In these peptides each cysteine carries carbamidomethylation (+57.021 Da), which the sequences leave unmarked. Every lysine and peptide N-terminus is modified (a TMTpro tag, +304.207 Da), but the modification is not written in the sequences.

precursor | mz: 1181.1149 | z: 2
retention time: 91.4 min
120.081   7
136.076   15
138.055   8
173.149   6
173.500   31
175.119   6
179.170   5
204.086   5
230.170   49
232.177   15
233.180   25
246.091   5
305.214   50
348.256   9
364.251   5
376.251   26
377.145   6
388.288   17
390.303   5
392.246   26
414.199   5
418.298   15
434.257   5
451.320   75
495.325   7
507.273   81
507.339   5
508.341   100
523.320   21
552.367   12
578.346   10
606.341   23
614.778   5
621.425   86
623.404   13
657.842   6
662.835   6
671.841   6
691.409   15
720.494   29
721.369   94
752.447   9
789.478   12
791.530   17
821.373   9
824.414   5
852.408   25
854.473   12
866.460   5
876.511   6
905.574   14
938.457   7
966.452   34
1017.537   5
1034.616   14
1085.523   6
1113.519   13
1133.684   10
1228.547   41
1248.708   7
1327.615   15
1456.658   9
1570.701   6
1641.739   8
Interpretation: SDVDMNFDVENAVLGK
P(correct): 99%
Modifications: only the fixed ones | Elemental formula: C90[13C]14H167N21[15N]4O34S | Calculated mass: 2360.2179 Da | Precursor mass error: -1.1 ppm | Share of listed intensity explained: 68% | Cleavages seen: 15 of 15 | Source protein: Coagulation factor XIII A chain (F13a1, O08619) | Location: 517-532 | Observed mass: 2360.215 Da | Order not shown by the fragments: none
Explained peaks: immonium F = 120.081 | internal-MN = 246.091 | tag ion = 305.214 | a1 = 364.251 | internal-NFD = 377.145 | b1 = 392.246 | internal-VENA = 414.199 | y1 = 451.320 | b2 = 507.273 | y2 = 508.341 | a3 = 578.346 | b3 = 606.341 | y3 = 621.425 | y4 = 720.494 | b4 = 721.369 | y5 = 791.530 | a5 = 824.414 | b5 = 852.408 | y6 = 905.574 | a6 = 938.457 | b6 = 966.452 | y7 = 1034.616 | a7 = 1085.523 | b7 = 1113.519 | y8 = 1133.684 | b8 = 1228.547 | y9 = 1248.708 | b9 = 1327.615 | b10 = 1456.658 | b11 = 1570.701 | b12 = 1641.739

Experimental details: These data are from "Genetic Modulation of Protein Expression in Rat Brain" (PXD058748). Sample from Rattus norvegicus. The sample: material: whole brain. The digest was prepared with trypsin. Precursors were fragmented using HCD; instrument: Orbitrap Fusion.